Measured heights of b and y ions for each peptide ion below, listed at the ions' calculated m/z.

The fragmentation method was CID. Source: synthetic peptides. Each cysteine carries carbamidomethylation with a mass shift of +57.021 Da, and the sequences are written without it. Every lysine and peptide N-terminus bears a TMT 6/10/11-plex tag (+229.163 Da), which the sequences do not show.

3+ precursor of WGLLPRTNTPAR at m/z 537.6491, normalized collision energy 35
175.119=120 [y1]
343.209=70 [y3]
416.250=70 [b1]
444.257=50 [y4]
456.754=70 [y8²⁺]
473.271=110 [b2]
476.800=140 [b6²⁺]
513.296=80 [y9²⁺]
527.324=40 [b7²⁺]
558.299=120 [y5]
569.838=40 [y10²⁺]
584.345=110 [b8²⁺]
586.355=470 [b3]
598.349=320 [y11²⁺]
634.869=390 [b9²⁺]
659.347=220 [y6]
683.396=110 [b10²⁺]
699.439=330 [b4]
718.914=1000 [b11²⁺]

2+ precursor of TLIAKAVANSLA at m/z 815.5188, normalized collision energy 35
331.218=41 [b1]
444.302=72 [b2]
528.863=103 [b6²⁺]
557.386=82 [b3]
578.397=402 [b7²⁺]
593.871=10 [y10²⁺]
613.915=144 [b8²⁺]
628.423=72 [b4]
645.357=21 [y7]
650.414=21 [y11²⁺]
670.937=474 [b9²⁺]
714.453=1000 [b10²⁺]
985.681=52 [b5]
1002.615=41 [y8]
1056.718=31 [b6]
1073.652=62 [y9]
1155.786=31 [b7]
1186.736=21 [y10]
1226.824=10 [b8]

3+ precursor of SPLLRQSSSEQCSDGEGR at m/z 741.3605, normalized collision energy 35
232.140=80 [y2]
317.202=50 [b1]
398.766=30 [b5²⁺]
418.204=300 [y4]
462.795=10 [b6²⁺]
506.311=20 [b7²⁺]
527.339=60 [b3]
533.231=20 [y5]
593.343=30 [b9²⁺]
620.263=40 [y6]
640.423=50 [b4]
649.749=10 [y12²⁺]
657.864=170 [b10²⁺]
713.779=50 [y13²⁺]
721.894=90 [b11²⁺]
780.294=60 [y7]
801.909=40 [b12²⁺]
845.425=30 [b13²⁺]
848.371=10 [y15²⁺]
902.938=1000 [b14²⁺]
904.913=30 [y16²⁺]
908.353=60 [y8]
931.449=60 [b15²⁺]
953.440=200 [y17²⁺]
995.971=320 [b16²⁺]
1011.615=10 [b7]
1024.481=100 [b17²⁺]
1037.395=20 [y9]
1124.427=20 [y10]
1211.459=20 [y11]
1298.491=20 [y12]

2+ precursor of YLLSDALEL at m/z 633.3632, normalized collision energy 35
261.145=217 [y2]
374.229=43 [y3]
506.318=87 [b2]
560.293=87 [y5]
706.434=87 [b4]
821.461=130 [b5]
892.498=1000 [b6]
1005.582=1000 [b7]
1134.624=130 [b8]